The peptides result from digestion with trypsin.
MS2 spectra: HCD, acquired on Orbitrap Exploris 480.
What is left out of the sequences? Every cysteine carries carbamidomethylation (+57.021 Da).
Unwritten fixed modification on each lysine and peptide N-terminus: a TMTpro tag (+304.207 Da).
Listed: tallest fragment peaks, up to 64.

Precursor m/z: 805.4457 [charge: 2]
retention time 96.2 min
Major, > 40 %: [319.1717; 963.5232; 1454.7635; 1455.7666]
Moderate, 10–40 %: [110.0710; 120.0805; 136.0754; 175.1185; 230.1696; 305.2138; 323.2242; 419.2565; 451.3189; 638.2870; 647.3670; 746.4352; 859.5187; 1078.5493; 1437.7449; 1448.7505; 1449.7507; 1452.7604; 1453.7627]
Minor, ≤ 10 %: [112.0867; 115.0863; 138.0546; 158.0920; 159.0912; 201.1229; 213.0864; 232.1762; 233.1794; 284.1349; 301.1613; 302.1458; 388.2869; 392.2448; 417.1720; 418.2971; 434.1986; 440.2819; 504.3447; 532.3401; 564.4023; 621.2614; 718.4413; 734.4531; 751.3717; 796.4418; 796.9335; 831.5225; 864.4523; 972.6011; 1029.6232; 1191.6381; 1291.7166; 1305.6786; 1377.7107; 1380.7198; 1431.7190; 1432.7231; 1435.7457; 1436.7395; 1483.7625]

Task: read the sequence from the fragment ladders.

A precursor at m/z 805.4457 with charge 2+ means a neutral mass of 1608.877 Da.

We read the y series from the C-terminus, starting from water plus a proton (19.018):
y1 175.1185: +156.1007 = R
y3 319.1717: +144.0532 = maybe G + S; order not shown
y4 434.1986: +115.0269 = D
y6 638.2870: +204.0884 = maybe F + G; order not shown
y7 751.3717: +113.0847 = L/I
y8 864.4523: +113.0806 = L/I
y9 963.5232: +99.0709 = V
y10 1078.5493: +115.0261 = D
y11 1191.6381: +113.0888 = L/I
The whole peptide (MH+) lies 418.25 above the last y ion, matching N with the terminal +304.21

b ladder as read from the N-terminus, with a proton (1.007) as the base:
b1 419.2565: +418.2492 = N with the terminal +304.21
b2 532.3401: +113.0836 = L/I
b3 647.3670: +115.0269 = D
b4 746.4352: +99.0682 = V
b5 859.5187: +113.0835 = L/I
b6 972.6011: +113.0824 = L/I
b7 1029.6232: +57.0221 = G
b9 1291.7166: +262.0934 = maybe D + F, or M + M; order not shown
The gap from the last b ion to the whole peptide (MH+, less water) is 300.16, which corresponds to an unresolved gap

Given the precursor mass, the b ion at 1029.6232 and the y ion at 434.1986 break bonds that are 147.07 apart: F

Result: NLDVLLGFD{144.0532}R, incomplete where a mass is shown. L = Leu or Ile.

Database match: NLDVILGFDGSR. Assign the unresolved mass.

GS weighs 144.053, for the gap of 144.0532.
The whole peptide comes to 1608.880 Da, against 1608.877 measured.

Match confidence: 0.99
Peak labels: [(319.1717, "y3"), (963.5232, "y9"), (647.3670, "b3"), (120.0805, "Imm-F"), (175.1185, "y1"), (746.4352, "b4"), (859.5187, "b5"), (305.2138, "whole tag"), (419.2565, "b1"), (638.2870, "y6"), (1078.5493, "y10"), (972.6011, "b6"), (1291.7166, "b9"), (751.3717, "y7"), (864.4523, "y8"), (1191.6381, "y11"), (796.9335, "precursor-NH3++"), (158.0920, "y1-NH3"), (417.1720, "y4-NH3"), (1029.6232, "b7"), (718.4413, "a4"), (796.4418, "precursor-H2O++"), (532.3401, "b2"), (112.0867, "Imm-R-NH3"), (434.1986, "y4"), (504.3447, "a2"), (831.5225, "a5"), (301.1613, "y3-H2O"), (302.1458, "y3-NH3"), (621.2614, "y6-NH3")]